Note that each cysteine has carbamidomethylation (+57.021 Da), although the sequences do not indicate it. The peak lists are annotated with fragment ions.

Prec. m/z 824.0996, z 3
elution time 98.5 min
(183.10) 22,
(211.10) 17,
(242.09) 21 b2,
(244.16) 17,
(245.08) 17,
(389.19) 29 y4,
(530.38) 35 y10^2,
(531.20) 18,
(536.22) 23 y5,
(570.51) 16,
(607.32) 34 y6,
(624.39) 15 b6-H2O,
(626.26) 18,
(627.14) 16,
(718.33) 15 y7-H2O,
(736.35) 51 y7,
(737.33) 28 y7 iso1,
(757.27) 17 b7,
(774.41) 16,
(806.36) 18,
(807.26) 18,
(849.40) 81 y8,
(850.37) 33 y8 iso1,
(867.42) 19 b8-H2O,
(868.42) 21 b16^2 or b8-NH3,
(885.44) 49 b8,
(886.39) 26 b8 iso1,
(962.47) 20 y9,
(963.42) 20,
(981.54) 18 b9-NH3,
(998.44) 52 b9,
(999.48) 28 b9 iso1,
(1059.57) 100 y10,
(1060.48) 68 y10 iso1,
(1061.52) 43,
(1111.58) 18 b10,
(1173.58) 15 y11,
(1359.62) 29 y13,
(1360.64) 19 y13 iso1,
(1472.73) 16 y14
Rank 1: IQGTLEDQIIS(fo)ANPLLEAFGNAK - 0.85
PTMs: formylation on S11
Mass error: +0.7 ppm
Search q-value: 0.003
Protein: Myosin-2 (MYH2, Q9UKX2)
Taxon: Homo sapiens
Precursor neutral mass: 2469.277 Da

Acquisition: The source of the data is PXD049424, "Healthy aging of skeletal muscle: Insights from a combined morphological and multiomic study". Species: Homo sapiens. The sample: material: skeletal muscle biopsy; clinical group: healthy (no neuromuscular disorder); extract: whole tissue protein lysate, tryptic digest. Digestion enzyme: trypsin. The instrument in this experiment was Orbitrap Fusion Lumos; ions were fragmented by HCD. Fragment tolerance: 0.5 m/z.